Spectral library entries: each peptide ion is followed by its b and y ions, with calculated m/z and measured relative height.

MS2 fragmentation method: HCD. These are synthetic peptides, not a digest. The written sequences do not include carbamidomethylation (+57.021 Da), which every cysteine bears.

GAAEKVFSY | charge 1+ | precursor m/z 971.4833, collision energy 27
129.066 1 b2
200.103 8 b3
329.146 34 b4
416.182 1 y3
457.241 20 b5
556.309 100 b6
643.345 13 y5
703.377 51 b7
772.388 11 y6
790.409 25 b8
843.425 4 y7

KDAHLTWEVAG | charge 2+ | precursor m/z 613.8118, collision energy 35
147.076 72 y2
244.129 6 b2
246.145 13 y3
315.166 5 b3
333.682 7 b6++
375.187 2 y4
426.722 26 b7++
452.225 24 b4
491.243 100 b8++
540.777 26 b9++
565.309 30 b5
576.296 3 b10++
666.357 24 b6
852.436 21 b7
981.479 52 b8
1080.547 11 b9

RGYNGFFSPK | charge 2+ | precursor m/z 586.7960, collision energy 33
147.113 49 y1
244.166 100 y2
331.198 21 y3
421.701 4 b7++
465.217 3 b8++
478.266 3 y4
491.236 4 b4
548.258 18 b5
695.326 38 b6
842.394 37 b7
929.426 85 b8
1016.484 3 y9

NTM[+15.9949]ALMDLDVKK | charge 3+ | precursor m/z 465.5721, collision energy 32
147.113 47 y1
187.642 13 y3++
216.098 18 b2
245.155 6 y4++
275.208 60 y2
301.697 31 y5++
359.211 9 y6++
363.133 25 b3
374.276 57 y3
424.731 21 y7++
434.170 44 b4
481.273 12 y8++
489.303 87 y4
516.792 12 y9++
547.254 16 b5
590.309 9 y10++
602.387 50 y5
640.833 6 y11++
717.414 100 y6
848.455 74 y7
961.539 31 y8
1032.576 21 y9

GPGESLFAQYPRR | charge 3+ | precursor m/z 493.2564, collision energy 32
155.081 13 b2
175.119 6 y1
212.103 6 b3
341.146 2 b4
395.720 4 y6++
428.273 2 y3
469.254 13 y7++
525.796 12 y8++
569.312 53 y9++
591.336 1 y4
633.833 16 y10++
662.344 100 y11++
790.432 2 y6
937.500 1 y7

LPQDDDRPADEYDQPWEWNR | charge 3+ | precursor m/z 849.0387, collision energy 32
175.119 16 y1
211.144 14 b2
289.162 5 y2
339.203 5 b3
444.212 46 y6++
475.241 23 y3
569.257 5 b5
604.284 22 y4
765.821 16 b13++
790.363 27 y5
829.850 17 b14++
887.416 100 y6
931.416 18 y14++
988.930 12 y15++
1015.474 24 y7
1046.443 11 y16++
1103.957 27 y17++
1130.501 5 y8
1167.986 27 y18++
1422.607 5 y10

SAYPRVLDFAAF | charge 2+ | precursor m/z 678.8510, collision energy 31
159.076 10 b2
166.086 97 y1
237.123 75 y2
308.160 4 y3
322.140 7 b3
451.740 9 b8++
525.274 15 b9++
560.793 6 b10++
674.362 4 b6
787.446 14 b7
902.473 71 b8
1035.562 26 y9
1049.542 59 b9
1120.579 100 b10
1191.616 42 b11
1198.625 3 y10

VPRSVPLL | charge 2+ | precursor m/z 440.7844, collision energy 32
132.102 16 y1
197.128 13 b2
245.186 2 y2
270.169 3 b5++
318.695 14 b6++
342.239 3 y3
353.230 2 b3
391.250 51 y7++
440.262 19 b4
539.330 55 b5
636.383 2 b6
684.440 100 y6
749.467 21 b7
781.493 43 y7

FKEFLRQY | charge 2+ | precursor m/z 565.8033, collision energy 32
182.081 10 y1
276.171 13 b2
310.140 2 y2
405.213 8 b3
466.241 6 y3
475.266 3 b7++
492.269 22 y7++
579.325 9 y4
726.393 40 y5
855.436 100 y6
983.531 4 y7

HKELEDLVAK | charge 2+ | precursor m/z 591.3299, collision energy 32
147.113 50 y1
218.150 100 y2
266.161 60 b2
317.218 21 y3
376.682 13 b6++
395.204 13 b3
430.302 33 y4
433.224 30 b7++
482.759 8 b8++
508.288 7 b4
518.277 2 b9++
522.800 45 y9++
545.329 11 y5
637.330 11 b5
674.372 11 y6
752.357 28 b6
787.456 26 y7
865.441 38 b7
916.499 96 y8
964.510 41 b8
1035.547 20 b9
1044.594 39 y9

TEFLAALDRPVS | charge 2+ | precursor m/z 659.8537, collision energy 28
231.098 100 b2
302.171 11 y3
378.166 89 b3
458.272 13 y4
491.250 15 b4
509.272 3 b9++
544.809 4 y10++
562.287 10 b5
573.299 32 y5
633.324 7 b6
686.383 35 y6
746.408 1 b7
757.420 59 y7
828.457 72 y8
941.541 23 y9
1017.536 7 b9
1088.610 21 y10

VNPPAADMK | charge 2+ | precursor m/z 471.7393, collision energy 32
147.113 10 y1
214.119 34 b2
278.153 42 y2
316.657 13 y6++
365.184 53 y7++
393.180 4 y3
464.217 4 y4
535.254 8 y5
632.307 56 y6
729.360 100 y7
843.403 3 y8